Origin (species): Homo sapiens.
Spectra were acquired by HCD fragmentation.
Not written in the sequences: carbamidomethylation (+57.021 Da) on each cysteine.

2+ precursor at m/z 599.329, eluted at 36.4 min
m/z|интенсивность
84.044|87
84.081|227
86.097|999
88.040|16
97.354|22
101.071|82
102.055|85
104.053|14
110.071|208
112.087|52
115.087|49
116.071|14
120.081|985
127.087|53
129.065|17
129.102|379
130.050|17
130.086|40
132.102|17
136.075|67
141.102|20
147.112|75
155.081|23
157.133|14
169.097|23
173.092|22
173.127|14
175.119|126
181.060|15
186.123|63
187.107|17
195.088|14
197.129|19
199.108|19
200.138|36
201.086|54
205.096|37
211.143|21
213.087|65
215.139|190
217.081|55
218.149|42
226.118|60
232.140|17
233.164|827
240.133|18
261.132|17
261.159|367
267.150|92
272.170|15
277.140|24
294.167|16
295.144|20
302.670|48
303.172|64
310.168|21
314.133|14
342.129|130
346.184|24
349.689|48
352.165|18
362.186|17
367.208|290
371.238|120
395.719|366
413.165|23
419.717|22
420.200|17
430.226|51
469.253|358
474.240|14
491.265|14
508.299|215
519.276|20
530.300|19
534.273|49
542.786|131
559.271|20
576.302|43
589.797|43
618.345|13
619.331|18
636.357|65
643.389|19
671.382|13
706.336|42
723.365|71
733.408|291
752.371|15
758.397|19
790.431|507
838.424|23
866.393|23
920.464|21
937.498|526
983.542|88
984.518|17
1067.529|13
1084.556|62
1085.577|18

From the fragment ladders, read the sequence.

The precursor at m/z 599.329 with charge 2+ has a neutral mass of 1196.643 Da.

Series: y; read from: C-terminus; start: water plus a proton (19.018):
y2 215.139: +196.121 = a gap (could be P + V, in either order)
y3 371.238: +156.099 = R
y4 508.299: +137.061 = H
y5 636.357: +128.058 = Q
y6 733.408: +97.051 = P
y7 790.431: +57.023 = G
y8 937.498: +147.067 = F
y9 1084.556: +147.058 = F
Spacing between the final y ion and MH+: 113.09 = L/I

The steps fix LFFGPQHR[196.121 Da], where a mass stands for residues that they leave open. I and L are not distinguished.

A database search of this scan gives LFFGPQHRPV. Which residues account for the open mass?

PV accounts for the 196.121 gap (calc. 196.121).
Its calculated mass is 1196.645 Da, and the precursor gives 1196.643.

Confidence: 0.99
Explained peaks: 84.044 [immonium Q-NH3], 86.097 [immonium L/I], 101.071 [immonium Q], 110.071 [immonium H], 112.087 [immonium R-NH3], 120.081 [immonium F], 127.087 [GP-CO internal], 155.081 [GP internal], 197.129 [y2-H2O], 205.096 [FG internal], 215.139 [y2], 226.118 [PQ internal], 233.164 [a2], 261.159 [b2], 267.150 [FF-CO internal], 294.167 [HR internal], 295.144 [FF internal], 310.168 [y5-NH3++], 352.165 [FFG internal], 367.208 [y6++], 371.238 [y3], 395.719 [y7++], 420.200 [GPQH internal], 469.253 [y8++], 508.299 [y4], 519.276 [PQHR internal], 534.273 [y9-NH3++], 542.786 [y9++], 619.331 [y5-NH3], 636.357 [y5], 733.408 [y6], 790.431 [y7], 920.464 [y8-NH3], 937.498 [y8], 1084.556 [y9]